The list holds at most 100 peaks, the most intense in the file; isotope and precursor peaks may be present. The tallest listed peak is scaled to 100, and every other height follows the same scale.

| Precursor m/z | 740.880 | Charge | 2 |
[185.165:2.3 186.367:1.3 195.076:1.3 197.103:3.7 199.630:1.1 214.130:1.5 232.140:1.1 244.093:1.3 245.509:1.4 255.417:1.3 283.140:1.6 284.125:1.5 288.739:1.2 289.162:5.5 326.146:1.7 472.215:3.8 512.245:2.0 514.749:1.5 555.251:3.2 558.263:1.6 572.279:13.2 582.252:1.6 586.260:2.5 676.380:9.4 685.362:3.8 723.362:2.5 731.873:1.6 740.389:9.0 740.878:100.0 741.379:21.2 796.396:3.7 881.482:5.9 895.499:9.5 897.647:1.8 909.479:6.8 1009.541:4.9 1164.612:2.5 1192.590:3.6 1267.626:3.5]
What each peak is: 740.878 is prec++ | 741.379 is prec++ isotope | 572.279 is y(6)+ | 895.499 is y(9)+ | 909.479 is b(8)+ | 881.482 is a(8)+ | 289.162 is y(3)+ | 1009.541 is y(10)+ | 472.215 is b(4)+ | 685.362 is y(7)+ | 197.103 is b(2)-NH3+ | 796.396 is b(7)+ | 1192.590 is b(11)+ | 1267.626 is y(12)+ | 555.251 is y(6)-NH3+ | 586.260 is b(5)+ | 326.146 is b(3)-NH3+ | 731.873 is prec-H2O++ | 558.263 is a(5)+ | 284.125 is internal PGE | 214.130 is b(2)+ | 244.093 is internal EN | 232.140 is y(2)+
Putative peptide: GREENPLLPGEGGR
Estimated probability: 99%
Formula: C61H101N21O22
Calculated monoisotopic mass: 1479.7430 Da
Intensity explained: 83%
From protein: site-specific DNA-methyltransferase (adenine-specific) (CT1729, Q8KBQ5)
Position in protein: 575-588
Organism: Chlorobaculum tepidum

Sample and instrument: Species sampled: Chlorobaculum tepidum TLS. The sample: material: whole cell lysate; time: 20 hours post incubation. Digestion protease: trypsin. Note that fragmentation was by HCD.